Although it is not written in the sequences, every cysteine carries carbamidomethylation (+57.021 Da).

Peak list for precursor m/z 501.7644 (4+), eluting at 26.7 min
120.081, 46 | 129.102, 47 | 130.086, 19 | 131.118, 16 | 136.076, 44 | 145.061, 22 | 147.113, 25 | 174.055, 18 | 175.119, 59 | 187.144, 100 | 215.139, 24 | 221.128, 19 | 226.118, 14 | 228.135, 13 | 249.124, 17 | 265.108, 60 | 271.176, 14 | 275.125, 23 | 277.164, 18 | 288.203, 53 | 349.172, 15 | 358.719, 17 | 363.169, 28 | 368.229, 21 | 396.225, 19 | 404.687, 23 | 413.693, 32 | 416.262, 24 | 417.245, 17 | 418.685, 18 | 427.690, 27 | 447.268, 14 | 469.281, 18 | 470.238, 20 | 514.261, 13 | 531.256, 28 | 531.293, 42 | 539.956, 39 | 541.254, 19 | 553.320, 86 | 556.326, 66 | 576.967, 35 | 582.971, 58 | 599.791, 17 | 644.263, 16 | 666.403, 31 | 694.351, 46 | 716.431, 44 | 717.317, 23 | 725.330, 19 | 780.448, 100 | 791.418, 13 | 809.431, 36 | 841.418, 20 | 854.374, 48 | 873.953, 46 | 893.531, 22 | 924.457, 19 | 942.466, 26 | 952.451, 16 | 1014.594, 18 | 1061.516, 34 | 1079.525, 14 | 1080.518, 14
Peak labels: 175.119 (y1) | 288.203 (y2) | 416.262 (y3) | 553.320 (y4) | 277.164 (y4(2+)) | 666.403 (y5) | 780.448 (y6) | 893.531 (y7) | 447.268 (y7(2+)) | 809.431 (y14(2+)) | 539.956 (y14(3+)) | 873.953 (y15(2+)) | 582.971 (y15(3+)) | 145.061 (b1) | 271.176 (y2-17)
Top hit: [Carbamyl]-TIEGSGRTEHINIHQLR
Probability correct: 0.99
Formula: C83H138N30O28
Calculated mass: 2003.0297 Da
Precursor mass error: -0.6 ppm
Intensity explained: 32%
Bonds covered: 10 of 16
Source protein: Hematopoietic lineage cell-specific protein (HCLS1, P14317)
Location: 42-58
Taxon: Homo sapiens

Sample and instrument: Material from Homo sapiens was analysed. Experimental condition: clinical group: histologically normal; time: adult; material: natural killer cells; extract: basic reversed-phase peptide fractionation; method: basic reversed-phase fractionation, LTQ Orbitrap Elite; fraction: 14. Digested with trypsin. Fragmentation used: HCD.